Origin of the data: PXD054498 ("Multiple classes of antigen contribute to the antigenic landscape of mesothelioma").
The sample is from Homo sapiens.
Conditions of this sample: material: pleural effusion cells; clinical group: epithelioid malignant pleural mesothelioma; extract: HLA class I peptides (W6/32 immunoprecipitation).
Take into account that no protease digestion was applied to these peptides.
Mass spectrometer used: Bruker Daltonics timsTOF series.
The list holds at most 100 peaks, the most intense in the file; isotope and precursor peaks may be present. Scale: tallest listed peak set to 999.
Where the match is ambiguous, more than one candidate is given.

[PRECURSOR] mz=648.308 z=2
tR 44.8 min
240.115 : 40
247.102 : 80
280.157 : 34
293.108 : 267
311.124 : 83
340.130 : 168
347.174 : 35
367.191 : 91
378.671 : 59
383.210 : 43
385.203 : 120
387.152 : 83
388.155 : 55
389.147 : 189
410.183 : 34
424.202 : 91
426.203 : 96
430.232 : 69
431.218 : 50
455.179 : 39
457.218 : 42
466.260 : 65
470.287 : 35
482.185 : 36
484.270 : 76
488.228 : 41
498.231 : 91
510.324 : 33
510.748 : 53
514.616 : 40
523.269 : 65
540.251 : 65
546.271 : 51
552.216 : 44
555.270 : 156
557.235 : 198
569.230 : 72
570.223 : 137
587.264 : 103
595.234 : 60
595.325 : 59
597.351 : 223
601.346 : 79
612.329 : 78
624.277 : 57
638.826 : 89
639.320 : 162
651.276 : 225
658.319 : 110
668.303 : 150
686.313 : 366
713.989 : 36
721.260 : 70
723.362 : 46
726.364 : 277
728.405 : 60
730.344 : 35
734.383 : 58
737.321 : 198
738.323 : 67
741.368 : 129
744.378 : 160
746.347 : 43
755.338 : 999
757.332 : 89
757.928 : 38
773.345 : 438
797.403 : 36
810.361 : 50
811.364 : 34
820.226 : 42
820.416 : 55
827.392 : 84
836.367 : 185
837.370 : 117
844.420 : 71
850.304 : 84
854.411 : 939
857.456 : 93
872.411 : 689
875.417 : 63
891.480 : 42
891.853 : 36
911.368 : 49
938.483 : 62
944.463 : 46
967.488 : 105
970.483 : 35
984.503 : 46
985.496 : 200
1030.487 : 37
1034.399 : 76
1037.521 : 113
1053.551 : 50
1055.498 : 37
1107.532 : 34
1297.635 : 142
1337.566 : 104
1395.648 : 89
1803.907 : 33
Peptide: QEMPTVSVLEY (secure)
Monoisotopic mass: 1294.6115 Da | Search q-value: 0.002 | Protein: Protein PAT1 homolog 1 (PATL1, Q86TB9) | Organism: Homo sapiens | Neutral mass: 1294.601 Da | Residues the ladder does not order: Q1-M3, P4-V6, E10-Y11
Labelled peaks:
y2	311.124
y3	424.202
y4	523.269
b3	389.147
b6	686.313
b7	773.345
b8	872.411
b9	985.496
y2-H2O	293.108
b5-H2O	569.230
b5-NH3	570.223
b6-H2O	668.303
b7-H2O	755.338
b8-H2O	854.411
b9-H2O	967.488
a6	658.319
a8	844.420
internal PTVS	385.203
internal PTVSV	484.270
internal PTVSVL	597.351